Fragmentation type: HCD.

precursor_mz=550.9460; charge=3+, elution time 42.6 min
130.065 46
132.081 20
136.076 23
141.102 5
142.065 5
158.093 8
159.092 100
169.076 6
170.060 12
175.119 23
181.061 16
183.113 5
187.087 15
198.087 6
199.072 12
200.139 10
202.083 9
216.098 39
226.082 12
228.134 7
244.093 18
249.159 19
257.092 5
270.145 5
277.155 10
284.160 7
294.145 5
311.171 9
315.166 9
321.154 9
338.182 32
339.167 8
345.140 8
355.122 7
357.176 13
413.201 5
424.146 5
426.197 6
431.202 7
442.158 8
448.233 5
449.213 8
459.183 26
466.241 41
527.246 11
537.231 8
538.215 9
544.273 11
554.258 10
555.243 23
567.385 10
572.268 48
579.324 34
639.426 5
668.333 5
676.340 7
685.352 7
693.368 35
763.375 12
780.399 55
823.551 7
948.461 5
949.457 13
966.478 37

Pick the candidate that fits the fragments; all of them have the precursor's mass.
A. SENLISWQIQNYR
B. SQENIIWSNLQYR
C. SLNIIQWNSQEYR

Answer: B

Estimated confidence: secure
Identified fragments: 175.119 [y1] | 338.182 [y2] | 466.241 [y3] | 579.324 [y4] | 693.368 [y5] | 780.399 [y6] | 966.478 [y7] | 216.098 [b2] | 345.140 [b3] | 459.183 [b4] | 572.268 [b5] | 685.352 [b6] | 158.093 [y1-NH3] | 321.154 [y2-NH3] | 448.233 [y3-H2O] | 449.213 [y3-NH3] | 676.340 [y5-NH3] | 763.375 [y6-NH3] | 948.461 [y7-H2O] | 949.457 [y7-NH3] | 198.087 [b2-H2O] | 199.072 [b2-NH3] | 442.158 [b4-NH3] | 554.258 [b5-H2O] | 555.243 [b5-NH3] | 544.273 [a5] | 200.139 [internal-NI-CO] | 202.083 [internal-SN] | 226.082 [internal-EN-H2O] | 228.134 [internal-NI] | 244.093 [internal-EN] | 315.166 [internal-SNL] | 339.167 [internal-ENI-H2O] | 357.176 [internal-ENI] | 136.076 [Imm-Y] | 159.092 [Imm-W]